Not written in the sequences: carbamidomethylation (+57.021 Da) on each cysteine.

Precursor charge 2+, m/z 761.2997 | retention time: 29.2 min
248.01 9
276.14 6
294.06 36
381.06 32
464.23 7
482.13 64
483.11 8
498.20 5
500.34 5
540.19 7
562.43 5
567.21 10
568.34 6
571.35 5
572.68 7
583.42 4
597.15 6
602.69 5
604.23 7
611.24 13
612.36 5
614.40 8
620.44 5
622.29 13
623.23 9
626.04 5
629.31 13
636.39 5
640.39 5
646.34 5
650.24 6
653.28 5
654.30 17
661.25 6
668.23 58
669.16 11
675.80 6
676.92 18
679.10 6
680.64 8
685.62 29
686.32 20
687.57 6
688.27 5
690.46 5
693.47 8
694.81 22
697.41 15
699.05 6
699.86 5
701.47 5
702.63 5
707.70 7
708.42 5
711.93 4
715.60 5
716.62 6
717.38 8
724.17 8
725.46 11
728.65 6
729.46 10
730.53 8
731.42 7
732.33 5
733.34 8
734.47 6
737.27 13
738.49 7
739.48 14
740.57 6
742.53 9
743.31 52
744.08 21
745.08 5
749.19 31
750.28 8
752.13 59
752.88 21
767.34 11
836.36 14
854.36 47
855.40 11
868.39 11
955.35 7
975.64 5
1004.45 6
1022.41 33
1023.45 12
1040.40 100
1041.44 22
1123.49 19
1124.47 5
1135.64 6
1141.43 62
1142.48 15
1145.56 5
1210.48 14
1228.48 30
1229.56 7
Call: AQHDDSLSWTSCD
Assignment confidence: confident, 99%
Molecular formula: C61H88N18O26S
Theoretical neutral mass: 1520.5838 Da
Precursor error: +0.7 ppm
Share of listed intensity explained: 54%
Precursor neutral mass: 1520.585 Da
Peptide ends: one end was not made by the enzyme
Stretches of unproven order: A1-D5
Fragment ions: 294.06 y2 +CD, 381.06 y3 +S, 482.13 y4 +T, 668.23 y5 +W, 868.39 y7 +LS, 955.35 y8 +S, 567.21 b5, 654.30 b6 +S, 767.34 b7 +L, 854.36 b8 +S, 1040.40 b9 +W, 1141.43 b10 +T, 1228.48 b11 +S, 694.81 b12(2+) +C, 650.24 y5-18, 737.27 y6-18, 836.36 b8-18, 1022.41 b9-18, 1123.49 b10-18, 1210.48 b11-18, 752.13 precursor-18(2+), 483.11 y4+i, 669.16 y5+i, 855.40 b8+i, 1023.45 b9-18+i, 1041.44 b9+i, 1142.48 b10+i, 1229.56 b11+i

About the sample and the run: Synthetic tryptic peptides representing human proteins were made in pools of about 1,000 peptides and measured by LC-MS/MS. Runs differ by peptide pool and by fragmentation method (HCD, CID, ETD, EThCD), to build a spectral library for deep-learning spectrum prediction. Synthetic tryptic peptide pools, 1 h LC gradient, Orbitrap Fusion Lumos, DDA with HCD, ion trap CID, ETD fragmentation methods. The sample: run type: standard; material: synthetic tryptic peptide pool. Ion dissociation was performed by CID. Fragment tolerance: 0.5 m/z. No biological sample was used; the peptides were synthesised.